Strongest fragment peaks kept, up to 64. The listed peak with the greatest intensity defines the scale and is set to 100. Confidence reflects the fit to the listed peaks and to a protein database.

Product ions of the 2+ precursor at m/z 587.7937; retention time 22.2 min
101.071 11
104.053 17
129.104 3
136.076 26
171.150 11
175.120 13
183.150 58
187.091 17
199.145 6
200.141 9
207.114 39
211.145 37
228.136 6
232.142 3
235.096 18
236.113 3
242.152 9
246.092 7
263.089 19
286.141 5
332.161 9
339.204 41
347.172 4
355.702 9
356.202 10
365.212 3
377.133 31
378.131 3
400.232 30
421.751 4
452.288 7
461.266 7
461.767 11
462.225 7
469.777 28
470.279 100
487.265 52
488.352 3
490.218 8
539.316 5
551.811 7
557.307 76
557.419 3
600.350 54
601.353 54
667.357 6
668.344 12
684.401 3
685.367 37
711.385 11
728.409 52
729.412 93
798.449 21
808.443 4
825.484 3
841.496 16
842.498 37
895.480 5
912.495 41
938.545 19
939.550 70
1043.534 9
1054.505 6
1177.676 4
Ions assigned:
263.089 y2
377.133 y3
211.145 b2
339.204 b3
557.307 b5
798.449 b8
912.495 b9
895.480 b9-NH3
183.150 a2
242.152 internal LAG
347.172 internal QAF
101.071 immonium Q
Sequence: LPQAFLAGNDE (high, 98%)
PTMs: none | Theoretical neutral mass: 1173.5666 Da | Share of listed intensity explained: 26% | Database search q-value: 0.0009 | Organism: Acididesulfobacillus acetoxydans | Observed mass: 1173.573 Da | Specificity: one end was not made by the enzyme | Order taken from the database: L1-P2, A4-F5, L6-G8, D10-E11

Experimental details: Sample from Acididesulfobacillus acetoxydans. Recorded for this sample: strain: DSM 29876; material: cells; medium: anoxic basal medium with glycerol and yeast extract; time: mid-exponential phase; treatment: sulfate as electron acceptor (20 mM sulfate). Enzymatic digestion was performed using trypsin. The instrument in this experiment was Orbitrap Exploris 480; ions were fragmented by HCD.